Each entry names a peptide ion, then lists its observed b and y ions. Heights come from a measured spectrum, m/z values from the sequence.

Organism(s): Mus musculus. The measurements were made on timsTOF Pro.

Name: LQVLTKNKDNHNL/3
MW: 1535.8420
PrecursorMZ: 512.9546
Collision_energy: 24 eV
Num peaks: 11
341.218 295 b3
497.247 733 y4
542.281 685 y9++
577.830 476 b10++
598.823 105 y10++
646.359 533 b11++
648.357 999 y11++
703.381 533 b12++
712.386 676 y12++
740.369 932 y6
854.411 571 y7

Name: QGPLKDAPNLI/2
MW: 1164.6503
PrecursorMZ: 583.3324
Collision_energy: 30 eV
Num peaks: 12
359.229 898 y3
456.282 911 y4
524.319 771 b5
527.319 582 y5
639.346 999 b6
710.383 443 b7
770.441 303 y7
883.525 809 y8
921.479 493 b9
980.578 417 y9
1034.563 468 b10
1037.599 164 y10

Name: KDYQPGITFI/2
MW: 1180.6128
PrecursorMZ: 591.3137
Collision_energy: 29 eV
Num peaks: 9
380.218 999 y3
535.251 421 b4
550.324 343 y5
632.304 398 b5
647.376 359 y6
689.325 468 b6
802.409 671 b7
903.457 70 b8
1050.526 515 b9

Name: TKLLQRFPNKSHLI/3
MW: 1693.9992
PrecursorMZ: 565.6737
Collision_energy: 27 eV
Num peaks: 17
343.234 298 b3
382.245 90 y3
456.318 221 b4
469.277 167 y4
556.322 407 y9++
597.372 276 y5
620.352 307 y10++
657.388 466 b11++
676.893 280 y11++
711.415 217 y6
725.917 258 b12++
733.436 999 y12++
782.460 149 b13++
797.483 230 y13++
808.468 50 y7
887.546 312 b7
955.536 181 y8

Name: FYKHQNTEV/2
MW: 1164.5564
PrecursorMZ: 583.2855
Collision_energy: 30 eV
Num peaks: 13
311.139 704 b2
348.177 575 y3
439.234 416 b3
462.219 83 y4
576.293 681 b4
590.278 999 y5
704.352 356 b5
727.337 507 y6
818.394 166 b6
855.432 976 y7
919.442 613 b7
1018.495 272 y8
1048.485 424 b8